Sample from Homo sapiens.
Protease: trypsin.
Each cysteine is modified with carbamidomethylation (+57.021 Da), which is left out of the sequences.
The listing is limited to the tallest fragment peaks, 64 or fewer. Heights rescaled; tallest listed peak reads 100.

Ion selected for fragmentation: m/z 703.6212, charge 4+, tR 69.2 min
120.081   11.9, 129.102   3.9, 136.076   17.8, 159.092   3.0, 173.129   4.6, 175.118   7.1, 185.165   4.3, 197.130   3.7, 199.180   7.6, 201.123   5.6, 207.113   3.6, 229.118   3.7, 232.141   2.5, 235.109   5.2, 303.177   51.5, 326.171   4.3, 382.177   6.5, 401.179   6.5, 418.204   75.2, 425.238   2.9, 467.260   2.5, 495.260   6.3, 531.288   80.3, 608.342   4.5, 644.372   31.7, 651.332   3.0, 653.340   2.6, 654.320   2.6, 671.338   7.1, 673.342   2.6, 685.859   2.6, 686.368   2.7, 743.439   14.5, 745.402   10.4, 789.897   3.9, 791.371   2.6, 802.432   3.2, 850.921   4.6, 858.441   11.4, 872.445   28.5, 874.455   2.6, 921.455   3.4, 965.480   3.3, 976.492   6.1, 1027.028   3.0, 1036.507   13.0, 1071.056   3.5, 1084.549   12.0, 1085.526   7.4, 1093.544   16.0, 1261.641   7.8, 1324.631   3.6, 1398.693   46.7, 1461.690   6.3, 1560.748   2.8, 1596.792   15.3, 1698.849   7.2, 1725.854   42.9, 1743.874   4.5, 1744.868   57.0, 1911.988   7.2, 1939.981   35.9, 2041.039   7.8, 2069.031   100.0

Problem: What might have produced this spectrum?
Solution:
- YAFLLHGYQPAHPTFPVEVLIN[+0.9840]AGR (98%)

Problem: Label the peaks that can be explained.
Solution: y1 (175.118), y2 (232.141), y3 (303.177), y4 (418.204), y5 (531.288), y6 (644.372), y7 (743.439), b2 (235.109), b3 (382.177), b4 (495.260), b5 (608.342), b6 (745.402), b7 (802.432), b8 (965.480), b9 (1093.544), b11 (1261.641), b12 (1398.693), b14 (1596.792), b15 (1743.874), b17 (1939.981), b18 (2069.031), b19(2+) (1084.549), y4-NH3 (401.179), b14-H2O(2+) (789.897), b15-H2O (1725.854), a2 (207.113), a17 (1911.988), a18 (2041.039), internal PV (197.130), internal VE-CO (201.123), internal VE (229.118), internal PVE (326.171), internal PVEV (425.238), internal PTFPVE (671.338), immonium F (120.081), immonium Y (136.076)

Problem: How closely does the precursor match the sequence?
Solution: Compared with the calculated m/z (703.6209), the error amounts to +0.5 ppm.

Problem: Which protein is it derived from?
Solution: Laminin subunit alpha-5 (LAMA5, O15230), residues 1299 to 1323.